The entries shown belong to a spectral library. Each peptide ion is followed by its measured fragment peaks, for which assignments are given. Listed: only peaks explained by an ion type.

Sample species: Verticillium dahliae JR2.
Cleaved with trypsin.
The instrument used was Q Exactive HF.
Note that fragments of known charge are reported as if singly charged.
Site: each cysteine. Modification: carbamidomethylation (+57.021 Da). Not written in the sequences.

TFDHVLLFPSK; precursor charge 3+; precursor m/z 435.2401
110.0720 : 29% <immonium H>
120.0812 : 86% <immonium F>
129.1026 : 24% <y1-H2O>
130.0867 : 17% <y1-NH3>
147.1132 : 29% <y1>
157.0970 : 9% <y3-H2O^2>
185.0920 : 11% <int(PS)>
209.1397 : 9% <int(HV-CO)>
216.1346 : 10% <y2-H2O>
221.1286 : 41% <a2>
225.0973 : 5% <int(DH-CO)>
234.1452 : 31% <y2>
237.1351 : 4% <int(HV)>
245.1287 : 3% <int(FP)>
253.0936 : 31% <int(DH)>
313.1877 : 5% <y3-H2O>
326.2449 : 3% <int(VLL)>
331.1974 : 100% <y3>
350.2197 : 4% <int(HVL)>
352.1621 : 14% <int(DHV)>
400.1623 : 15% <int(FDH)>
465.2472 : 9% <int(DHVL)>
473.2171 : 11% <a4>
478.2673 : 27% <y4>
483.1997 : 4% <b4-H2O>
499.2298 : 10% <int(FDHV)>
501.2065 : 20% <b4>
582.2665 : 3% <b5-H2O>
591.3494 : 10% <y5>
600.2773 : 16% <b5>
704.4328 : 17% <y6>
713.3588 : 12% <b6>
803.4977 : 5% <y7>
826.4373 : 5% <b7>
P(correct): 99%

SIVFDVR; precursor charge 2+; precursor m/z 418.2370
60.0452 : 1% <a1>
72.0816 : 27% <immonium V>
86.0971 : 67% <immonium L/I>
88.0400 : 2% <immonium D>
120.0808 : 11% <immonium F>
158.0930 : 2% <y1-NH3>
173.1288 : 100% <a2>
175.1194 : 12% <y1>
201.1236 : 29% <b2>
274.1875 : 71% <y2>
362.1701 : 5% <int(VFD)>
389.2128 : 6% <y3>
536.2821 : 15% <y4>
635.3528 : 30% <y5>
P(correct): 99%

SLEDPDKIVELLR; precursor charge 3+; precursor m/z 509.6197
173.1288 : 100% <a2>
175.1196 : 14% <y1>
185.0927 : 5% <int(DP-CO)>
201.1236 : 18% <b2>
213.0868 : 11% <int(DP)>
215.1392 : 3% <int(LE-CO)>
227.0666 : 2% <int(ED-H2O)>
229.1180 : 1% <int(VE)>
243.1352 : 2% <int(LE)>
244.1294 : 4% <int(DK)>
245.0767 : 2% <int(ED)>
271.1763 : 2% <y2-NH3>
288.2036 : 5% <y2>
328.1141 : 1% <int(DPD)>
341.1820 : 18% <int(PDK)>
401.2862 : 12% <y3>
454.2639 : 9% <int(PDKI)>
530.3301 : 26% <y4>
553.3325 : 2% <int(PDKIV)>
629.3987 : 61% <y5>
742.4816 : 37% <y6>
870.5732 : 13% <y7>
880.4437 : 1% <b8-H2O>
898.4478 : 3% <b8>
985.5931 : 10% <y8>
1082.6549 : 23% <y9>
1308.7068 : 6% <y11-H2O>
1326.7256 : 3% <y11>
P(correct): 99%